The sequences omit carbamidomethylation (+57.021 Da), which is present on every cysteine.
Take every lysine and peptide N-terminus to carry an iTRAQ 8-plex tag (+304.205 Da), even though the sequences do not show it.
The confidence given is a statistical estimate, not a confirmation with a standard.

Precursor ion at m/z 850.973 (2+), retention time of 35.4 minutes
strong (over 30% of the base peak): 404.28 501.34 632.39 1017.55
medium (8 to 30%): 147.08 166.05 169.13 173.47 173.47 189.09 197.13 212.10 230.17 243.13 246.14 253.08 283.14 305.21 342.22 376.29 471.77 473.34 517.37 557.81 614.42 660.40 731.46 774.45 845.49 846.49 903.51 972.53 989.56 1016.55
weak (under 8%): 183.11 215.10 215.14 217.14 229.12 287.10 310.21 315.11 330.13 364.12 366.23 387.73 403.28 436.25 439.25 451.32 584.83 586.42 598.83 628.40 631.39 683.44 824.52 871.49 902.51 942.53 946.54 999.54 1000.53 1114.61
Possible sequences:
* VIDVDGNPVIEVQ, probability 99%
Mods: only the fixed ones | Calculated mass: 1699.9299 Da | Matched intensity: 59% | Measured neutral mass: 1699.931 Da | Order taken from the database: V9-E11
Peak identities: 1017.55 [b7+], 632.39 [b3+], 404.28 [b1+], 731.46 [b4+], 147.08 [y1+], 846.49 [b5+], 517.37 [b2+], 903.51 [b6+], 169.13 [internal PV-CO], 197.13 [internal PV], 989.56 [a7+], 243.13 [internal IE], 305.21 [cleaved tag], 246.14 [y2+], 212.10 [internal NP], 376.29 [a1+], 215.10 [internal DV], 439.25 [internal PVIE], 287.10 [internal DGN], 215.14 [internal IE-CO], 310.21 [internal PVI], 1000.53 [b7-NH3+], 1114.61 [b8+], 999.54 [b7-H2O+], 229.12 [y2-NH3+], 330.13 [internal DVD]

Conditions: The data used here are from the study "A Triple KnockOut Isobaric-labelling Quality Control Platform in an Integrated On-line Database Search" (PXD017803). Source species: Saccharomyces cerevisiae. Yeast digests labelled with TMTpro following the SL-TMT protocol; analysed on Orbitrap Fusion/Fusion Lumos by real-time search SPS-MS3 or high-resolution MS2. Proteins were subjected to digestion with trypsin. These are HCD spectra.